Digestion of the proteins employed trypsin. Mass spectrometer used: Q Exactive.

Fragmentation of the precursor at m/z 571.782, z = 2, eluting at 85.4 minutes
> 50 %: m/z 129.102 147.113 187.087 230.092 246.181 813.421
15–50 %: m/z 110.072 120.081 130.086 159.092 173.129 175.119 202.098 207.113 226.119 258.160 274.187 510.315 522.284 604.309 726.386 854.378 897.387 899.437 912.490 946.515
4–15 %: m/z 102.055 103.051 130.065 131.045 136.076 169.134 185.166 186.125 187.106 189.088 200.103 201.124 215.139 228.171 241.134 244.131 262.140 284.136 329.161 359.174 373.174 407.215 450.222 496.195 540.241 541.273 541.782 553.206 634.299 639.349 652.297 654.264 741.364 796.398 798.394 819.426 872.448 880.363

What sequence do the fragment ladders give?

For precursor m/z 571.782 and charge 2+: neutral mass 1141.549 Da.

y series read C-terminus first; origin at water plus a proton (19.018):
y1 147.113: +128.095 = K
y2 246.181: +99.068 = V
y? 604.309: +358.128 = a gap of unknown composition
y? 741.364: +137.055 = H
y? 798.394: +57.030 = G
y? 899.437: +101.043 = T
The whole peptide (MH+) lies 243.12 above the last y ion, matching a gap that may be D + K, or G + W, or R + S (this step gives no order)

b series (read from the N-terminus; start 1.007, a proton):
b1 131.045: +130.038 = S with the terminal +43.01
b2 244.131: +113.086 = L/I
b? 897.387: +653.256 = a gap of unknown composition
Mass difference, last b ion to MH+ minus H2O: 227.16 = a gap that may be K + V (this step gives no order)

From these steps alone: (carb)-SLTGH<gap 358.128>VK. L is written for L/I.

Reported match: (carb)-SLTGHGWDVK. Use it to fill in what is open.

The gap of 358.128 is GWD, calculated 358.128.
Peptide mass: 1141.552 Da (calculated).

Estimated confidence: 0.90
Labelled peaks:
103.051	a1
110.072	imm. H
129.102	y1-H2O
130.086	y1-NH3
131.045	b1
147.113	y1
159.092	imm. W
226.119	b2-H2O
228.171	y2-H2O
244.131	b2
246.181	y2
450.222	y8++
496.195	int. HGWD
604.309	y5
741.364	y6
798.394	y7
897.387	b8
899.437	y8